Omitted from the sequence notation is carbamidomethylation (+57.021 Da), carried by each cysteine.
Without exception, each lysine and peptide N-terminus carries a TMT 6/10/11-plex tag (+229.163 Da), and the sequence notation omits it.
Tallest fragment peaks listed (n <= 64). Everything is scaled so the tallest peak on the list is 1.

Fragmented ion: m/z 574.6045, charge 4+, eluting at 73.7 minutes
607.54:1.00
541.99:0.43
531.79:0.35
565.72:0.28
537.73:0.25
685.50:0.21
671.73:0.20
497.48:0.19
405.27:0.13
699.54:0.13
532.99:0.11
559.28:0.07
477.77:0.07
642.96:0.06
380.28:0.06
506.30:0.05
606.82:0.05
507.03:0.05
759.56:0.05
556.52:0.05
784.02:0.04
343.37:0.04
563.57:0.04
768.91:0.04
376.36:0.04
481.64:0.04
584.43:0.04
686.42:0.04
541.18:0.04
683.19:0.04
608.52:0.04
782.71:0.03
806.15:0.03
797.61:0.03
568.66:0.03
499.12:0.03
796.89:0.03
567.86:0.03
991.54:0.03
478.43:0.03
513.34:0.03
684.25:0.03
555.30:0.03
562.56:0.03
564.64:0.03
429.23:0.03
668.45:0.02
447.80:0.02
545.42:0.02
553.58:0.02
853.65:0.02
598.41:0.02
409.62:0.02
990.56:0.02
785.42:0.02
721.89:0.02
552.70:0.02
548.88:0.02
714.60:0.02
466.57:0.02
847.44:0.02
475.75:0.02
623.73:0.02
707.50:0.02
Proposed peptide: QLLTPATGAPKPQGTK, 99%
Elemental formula: C95[13C]12H182N23[15N]3O28
Calculated monoisotopic mass: 2294.3931 Da
Error: -1.8 ppm
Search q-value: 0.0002
Taxon: Homo sapiens
Observed mass: 2294.389 Da
Order taken from the database: Q1-L3, G8-A9, P10-K11, P12-T15
Peak assignments:
* 607.54 = y7++
* 541.99 = b9++
* 531.79 = y12-H2O+++
* 537.73 = y12+++
* 685.50 = b4
* 671.73 = y9++
* 497.48 = b8-H2O++
* 759.56 = y5
* 556.52 = a3
* 376.36 = y1
* 584.43 = b3
* 686.42 = b4 13C
* 782.71 = b5
* 853.65 = b6

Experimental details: The sample was prepared from Homo sapiens. For digestion, trypsin was used. For these measurements the instrument was Orbitrap Fusion Lumos and fragmentation was done by CID. Fragment tolerance: 0.5 m/z.